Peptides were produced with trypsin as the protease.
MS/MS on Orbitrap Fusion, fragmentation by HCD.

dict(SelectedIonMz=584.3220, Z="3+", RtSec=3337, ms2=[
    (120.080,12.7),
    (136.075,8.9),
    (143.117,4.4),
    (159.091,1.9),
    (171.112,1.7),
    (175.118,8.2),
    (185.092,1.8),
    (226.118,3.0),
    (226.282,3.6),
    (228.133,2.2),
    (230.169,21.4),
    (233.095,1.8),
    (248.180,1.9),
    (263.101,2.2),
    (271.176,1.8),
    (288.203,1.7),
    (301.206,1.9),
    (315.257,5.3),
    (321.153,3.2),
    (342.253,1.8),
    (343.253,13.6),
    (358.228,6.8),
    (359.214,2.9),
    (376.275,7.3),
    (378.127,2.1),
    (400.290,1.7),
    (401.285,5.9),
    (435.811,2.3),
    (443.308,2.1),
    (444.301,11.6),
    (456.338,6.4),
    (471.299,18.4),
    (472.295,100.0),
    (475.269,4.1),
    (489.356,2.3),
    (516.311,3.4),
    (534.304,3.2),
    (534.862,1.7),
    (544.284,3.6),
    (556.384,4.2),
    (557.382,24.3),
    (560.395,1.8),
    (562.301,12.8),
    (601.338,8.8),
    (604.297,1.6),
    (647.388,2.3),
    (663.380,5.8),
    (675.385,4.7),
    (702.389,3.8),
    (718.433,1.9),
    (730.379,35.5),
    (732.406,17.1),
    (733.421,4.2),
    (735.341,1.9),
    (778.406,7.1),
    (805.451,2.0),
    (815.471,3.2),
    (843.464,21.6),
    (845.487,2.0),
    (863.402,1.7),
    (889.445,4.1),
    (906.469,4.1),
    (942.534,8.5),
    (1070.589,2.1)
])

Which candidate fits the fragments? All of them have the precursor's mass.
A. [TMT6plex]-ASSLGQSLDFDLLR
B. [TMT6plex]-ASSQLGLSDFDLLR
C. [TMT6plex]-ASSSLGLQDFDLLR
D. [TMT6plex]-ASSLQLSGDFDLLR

Candidate C. The number of matched b and y ions is 8 for A, 8 for B, 13 for C and 8 for D.

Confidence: 99%
Annotation: y1 175.118; y2 288.203; y3 401.285; y4 516.311; y5 663.380; y6 778.406; y7 906.469; b1 301.206; b3 475.269; b4 562.301; b5 675.385; b6 732.406; b7 845.487; y2-NH3 271.176; y7-NH3 889.445; a4 534.304; a5 647.388; DFD internal 378.127; F immonium 120.080; whole tag 230.169